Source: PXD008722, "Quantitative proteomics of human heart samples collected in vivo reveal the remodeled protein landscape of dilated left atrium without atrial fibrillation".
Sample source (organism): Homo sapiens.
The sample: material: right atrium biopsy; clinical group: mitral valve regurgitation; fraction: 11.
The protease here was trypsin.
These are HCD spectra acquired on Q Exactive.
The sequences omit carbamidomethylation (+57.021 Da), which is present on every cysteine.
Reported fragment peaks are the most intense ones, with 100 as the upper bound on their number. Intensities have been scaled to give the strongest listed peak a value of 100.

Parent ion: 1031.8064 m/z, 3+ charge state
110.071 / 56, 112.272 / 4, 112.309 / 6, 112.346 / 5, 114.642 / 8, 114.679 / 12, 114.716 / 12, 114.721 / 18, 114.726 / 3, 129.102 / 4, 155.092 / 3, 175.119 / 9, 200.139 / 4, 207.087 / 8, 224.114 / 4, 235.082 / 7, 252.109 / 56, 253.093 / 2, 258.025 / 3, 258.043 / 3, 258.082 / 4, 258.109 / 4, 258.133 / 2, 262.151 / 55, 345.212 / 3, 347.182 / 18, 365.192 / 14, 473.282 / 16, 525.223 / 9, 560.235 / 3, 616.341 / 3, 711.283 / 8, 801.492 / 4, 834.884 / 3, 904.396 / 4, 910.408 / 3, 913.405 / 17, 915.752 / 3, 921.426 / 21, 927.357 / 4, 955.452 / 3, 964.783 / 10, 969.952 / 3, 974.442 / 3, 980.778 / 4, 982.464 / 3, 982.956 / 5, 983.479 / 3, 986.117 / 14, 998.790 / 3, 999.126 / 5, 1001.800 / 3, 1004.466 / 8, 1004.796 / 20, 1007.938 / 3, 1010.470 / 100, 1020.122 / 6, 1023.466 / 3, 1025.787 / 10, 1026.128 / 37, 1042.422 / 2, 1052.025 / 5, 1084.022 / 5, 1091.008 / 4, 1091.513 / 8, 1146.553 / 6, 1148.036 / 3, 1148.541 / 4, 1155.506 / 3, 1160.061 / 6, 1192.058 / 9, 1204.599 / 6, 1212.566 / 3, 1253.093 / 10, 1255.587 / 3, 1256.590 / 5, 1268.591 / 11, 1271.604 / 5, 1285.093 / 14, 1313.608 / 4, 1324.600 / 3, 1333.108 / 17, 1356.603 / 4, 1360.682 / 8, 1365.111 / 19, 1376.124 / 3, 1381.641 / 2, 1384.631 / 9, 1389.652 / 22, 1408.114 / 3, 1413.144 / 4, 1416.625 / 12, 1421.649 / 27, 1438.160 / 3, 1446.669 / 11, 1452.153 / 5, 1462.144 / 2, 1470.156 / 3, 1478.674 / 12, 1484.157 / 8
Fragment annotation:
  175.119 y1 +R
  262.151 y2 +S
  1042.422 y8
  1155.506 y9 +L
  1268.591 y10 +I
  834.884 y13++ +RED
  955.452 y15++ +QI
  1084.022 y17++ +KE
  1148.541 y18++ +E
  1192.058 y19++ +S
  1256.590 y20++ +E
  1285.093 y21++ +G
  1365.111 y22++ +C
  910.408 y22+++
  1421.649 y23++ +L
  1478.674 y24++ +N
  986.117 y24+++
  252.109 b2 +HN
  365.192 b3 +L
  525.223 b4 +C
  711.283 b6 +GE
  927.357 b8 +SE
  913.405 b15++
  969.952 b16++ +I
  1091.008 b18++ +LE
  1148.036 b19++ +N
  1416.625 b23++
  1091.513 y9-CH4SO
  1204.599 y10-CH4SO
  1052.025 y17-CH4SO++
  1160.061 y19-CH4SO++
  1253.093 y21-CH4SO++
  1333.108 y22-CH4SO++
  1356.603 y22-NH3++
  1389.652 y23-CH4SO++
  1413.144 y23-NH3++
  1446.669 y24-CH4SO++
  1470.156 y24-NH3++
  235.082 b2-NH3
  347.182 b3-H2O
  904.396 b15-H2O++
  1408.114 b23-NH3++
  224.114 a2
  1010.470 p-CH4SO+++
  1025.787 p-H2O+++
  1026.128 p-NH3+++
  258.109 EQ internal
  110.071 imm. H
Peptide candidates:
  HNLCGESEKEQIREDILENQFM(ox)DSR [99%]
Intensity explained: 69% | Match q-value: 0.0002 | Protein's organism: Homo sapiens | Observed mass: 3092.397 Da | Order not fixed by the main ion series: K9-E10, Q11-I12, R13-D15, Q20-D23